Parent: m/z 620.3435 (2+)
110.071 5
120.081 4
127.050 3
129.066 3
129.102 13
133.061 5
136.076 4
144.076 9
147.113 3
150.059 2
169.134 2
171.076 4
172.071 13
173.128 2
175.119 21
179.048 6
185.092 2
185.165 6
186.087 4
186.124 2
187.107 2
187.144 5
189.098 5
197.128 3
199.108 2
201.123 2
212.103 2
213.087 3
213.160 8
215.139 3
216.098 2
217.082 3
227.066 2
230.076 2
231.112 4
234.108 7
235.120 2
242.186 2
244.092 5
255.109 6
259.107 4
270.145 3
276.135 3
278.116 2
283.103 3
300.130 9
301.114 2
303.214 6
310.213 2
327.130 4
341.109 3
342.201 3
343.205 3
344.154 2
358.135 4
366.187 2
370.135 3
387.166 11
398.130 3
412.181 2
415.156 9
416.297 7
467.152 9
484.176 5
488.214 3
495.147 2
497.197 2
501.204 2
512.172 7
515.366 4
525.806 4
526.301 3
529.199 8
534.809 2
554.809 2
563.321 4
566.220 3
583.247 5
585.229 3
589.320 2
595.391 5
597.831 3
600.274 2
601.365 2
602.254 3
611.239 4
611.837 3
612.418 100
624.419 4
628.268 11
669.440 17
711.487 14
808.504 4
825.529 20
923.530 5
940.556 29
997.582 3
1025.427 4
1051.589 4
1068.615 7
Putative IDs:
  [Carbamidomethyl]-GGQDNVPVLKR (prob. 80%)
Fragment ions: a2 at 144.076 | int. VP-28 at 169.134 | b2 at 172.071 | y1 at 175.119 | int. VL-28 at 185.165 | int. GQ at 186.087 | int. VP at 197.128 | int. VL at 213.160 | int. QD-28 at 216.098 | int. DN at 230.076 | int. LK at 242.186 | int. QD at 244.092 | b3-17 at 283.103 | b3 at 300.130 | int. GQD at 301.114 | y2 at 303.214 | int. PVL at 310.213 | int. QDN at 358.135 | b4-17 at 398.130 | b4 at 415.156 | y3 at 416.297 | a5 at 501.204 | b5-17 at 512.172 | y4 at 515.366 | y9-18^2 at 525.806 | y9-17^2 at 526.301 | b5 at 529.199 | y9^2 at 534.809 | y10-17^2 at 554.809 | y10^2 at 563.321 | y5-17 at 595.391 | a6 at 600.274 | b6-17 at 611.239 | y5 at 612.418 | b6 at 628.268 | y6 at 711.487 | y7-17 at 808.504 | y7 at 825.529 | y8-17 at 923.530 | y8 at 940.556 | y9-17 at 1051.589 | y9 at 1068.615

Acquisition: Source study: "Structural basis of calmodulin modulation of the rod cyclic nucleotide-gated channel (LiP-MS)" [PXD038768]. The analysed material came from Bos taurus. Conditions of this sample: material: rod outer segment membranes. The protease here was trypsin. Instrument: Orbitrap Exploris 480 (fragmentation by HCD).